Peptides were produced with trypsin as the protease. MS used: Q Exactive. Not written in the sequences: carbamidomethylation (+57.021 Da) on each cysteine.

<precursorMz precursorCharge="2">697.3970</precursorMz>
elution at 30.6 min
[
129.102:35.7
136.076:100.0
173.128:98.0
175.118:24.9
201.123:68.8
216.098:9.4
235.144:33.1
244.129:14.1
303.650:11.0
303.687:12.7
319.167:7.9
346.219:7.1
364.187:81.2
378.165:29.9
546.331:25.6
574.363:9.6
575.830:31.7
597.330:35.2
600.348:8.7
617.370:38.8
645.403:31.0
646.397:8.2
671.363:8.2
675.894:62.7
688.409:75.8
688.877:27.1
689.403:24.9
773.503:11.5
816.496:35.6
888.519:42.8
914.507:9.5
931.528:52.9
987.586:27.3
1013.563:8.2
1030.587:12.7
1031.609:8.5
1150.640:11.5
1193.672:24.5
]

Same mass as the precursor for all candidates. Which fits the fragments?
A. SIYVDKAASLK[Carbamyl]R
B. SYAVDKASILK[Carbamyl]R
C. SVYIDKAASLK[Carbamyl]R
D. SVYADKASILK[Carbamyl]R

A fits best.

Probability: 90%
Peaks accounted for:
imm(Y) 136.076
a(2) 173.128
y(1) 175.118
b(2) 201.123
DK internal 244.129
y(2) 346.219
b(3) 364.187
YVD internal 378.165
y(4) 546.331
y(10)++ 597.330
y(5)-NH3 600.348
y(5) 617.370
y(6) 688.409
prec-NH3++ 688.877
y(7) 816.496
y(8)-NH3 914.507
y(8) 931.528
y(9)-NH3 1013.563
y(9) 1030.587
y(10) 1193.672